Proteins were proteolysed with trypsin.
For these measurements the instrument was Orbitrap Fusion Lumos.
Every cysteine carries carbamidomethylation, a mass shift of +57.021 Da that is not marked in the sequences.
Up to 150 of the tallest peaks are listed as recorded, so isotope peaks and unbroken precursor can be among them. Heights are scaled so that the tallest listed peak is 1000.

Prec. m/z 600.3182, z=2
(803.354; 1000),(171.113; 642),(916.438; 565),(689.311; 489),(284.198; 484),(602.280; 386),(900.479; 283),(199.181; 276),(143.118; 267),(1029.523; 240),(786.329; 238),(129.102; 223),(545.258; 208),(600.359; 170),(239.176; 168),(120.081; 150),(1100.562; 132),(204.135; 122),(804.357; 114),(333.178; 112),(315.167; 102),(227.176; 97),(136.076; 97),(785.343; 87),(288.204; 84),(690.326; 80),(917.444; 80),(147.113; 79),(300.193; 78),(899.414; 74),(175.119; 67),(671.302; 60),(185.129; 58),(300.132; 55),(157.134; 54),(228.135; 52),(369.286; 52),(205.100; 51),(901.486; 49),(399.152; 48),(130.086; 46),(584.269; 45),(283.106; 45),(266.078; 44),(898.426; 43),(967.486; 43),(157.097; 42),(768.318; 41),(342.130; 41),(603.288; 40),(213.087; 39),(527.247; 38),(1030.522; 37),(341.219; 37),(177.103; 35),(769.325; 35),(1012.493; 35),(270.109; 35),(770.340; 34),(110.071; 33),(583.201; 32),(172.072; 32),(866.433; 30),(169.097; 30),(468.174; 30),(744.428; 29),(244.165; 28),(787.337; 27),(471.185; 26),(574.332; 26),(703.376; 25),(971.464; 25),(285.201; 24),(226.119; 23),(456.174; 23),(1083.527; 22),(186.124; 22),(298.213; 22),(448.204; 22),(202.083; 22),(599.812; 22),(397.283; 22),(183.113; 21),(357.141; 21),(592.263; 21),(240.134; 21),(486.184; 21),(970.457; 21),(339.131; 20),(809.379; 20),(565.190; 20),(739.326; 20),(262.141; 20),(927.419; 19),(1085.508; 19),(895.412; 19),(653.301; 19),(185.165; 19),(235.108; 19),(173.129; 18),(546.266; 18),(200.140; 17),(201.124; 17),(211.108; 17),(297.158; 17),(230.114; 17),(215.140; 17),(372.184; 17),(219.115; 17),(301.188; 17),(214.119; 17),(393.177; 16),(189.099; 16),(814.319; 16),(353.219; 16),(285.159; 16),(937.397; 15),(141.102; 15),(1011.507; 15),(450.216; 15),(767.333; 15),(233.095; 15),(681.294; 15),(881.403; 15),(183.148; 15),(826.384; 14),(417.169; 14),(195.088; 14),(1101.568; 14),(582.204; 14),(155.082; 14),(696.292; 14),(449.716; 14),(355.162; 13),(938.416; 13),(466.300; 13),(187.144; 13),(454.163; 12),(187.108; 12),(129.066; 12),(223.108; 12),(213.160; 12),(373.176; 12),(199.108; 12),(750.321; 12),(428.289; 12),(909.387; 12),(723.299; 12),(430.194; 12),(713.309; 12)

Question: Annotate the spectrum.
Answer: 147.11 is y1 +K, 204.14 is y2 +G, 333.18 is y3 +E, 448.20 is y4 +D, 545.26 is y5 +P, 602.28 is y6 +G, 689.31 is y7 +S, 803.35 is y8 +N, 916.44 is y9 +I, 1029.52 is y10 +L, 1100.56 is y11 +A, 171.11 is b2 +VA, 284.20 is b3 +L, 397.28 is b4 +I, 129.10 is y1-H2O, 130.09 is y1-NH3, 186.12 is y2-H2O, 187.11 is y2-NH3, 315.17 is y3-H2O, 430.19 is y4-H2O, 527.25 is y5-H2O, 584.27 is y6-H2O, 671.30 is y7-H2O, 785.34 is y8-H2O, 786.33 is y8-NH3, 393.18 is y8-H2O²⁺, 898.43 is y9-H2O, 899.41 is y9-NH3, 449.72 is y9-H2O²⁺, 1011.51 is y10-H2O, 1012.49 is y10-NH3, 1083.53 is y11-NH3, 143.12 is a2, 369.29 is a4, 155.08 is int. GP, 157.13 is int. AL-CO, 185.13 is int. AL, 199.18 is int. LI-CO, 200.14 is int. IN-CO, 202.08 is int. NS, 213.09 is int. PD, 227.18 is int. LI, 228.14 is int. IN, 270.11 is int. GPD, 298.21 is int. ALI, 341.22 is int. LIN, 342.13 is int. PDE, 357.14 is int. SGPD, 399.15 is int. GPDE, 285.20 is b3 isotope, 450.22 is y9-H2O²⁺ isotope, 546.27 is y5 isotope, 603.29 is y6 isotope, 787.34 is y8-NH3 isotope, 804.36 is y8 isotope, 917.44 is y9 isotope, 1030.52 is y10 isotope, 1101.57 is y11 isotope

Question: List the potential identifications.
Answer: VALINSGPDEGK
Match confidence: almost certain
Runners-up: nothing close

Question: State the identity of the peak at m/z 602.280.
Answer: For m/z 602.280, the assignment is y6: the last 6 residues (GPDEGK), charge 1+.

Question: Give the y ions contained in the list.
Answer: y1, y2, y3, y4, y5, y6, y7, y8, y9, y10 and y11.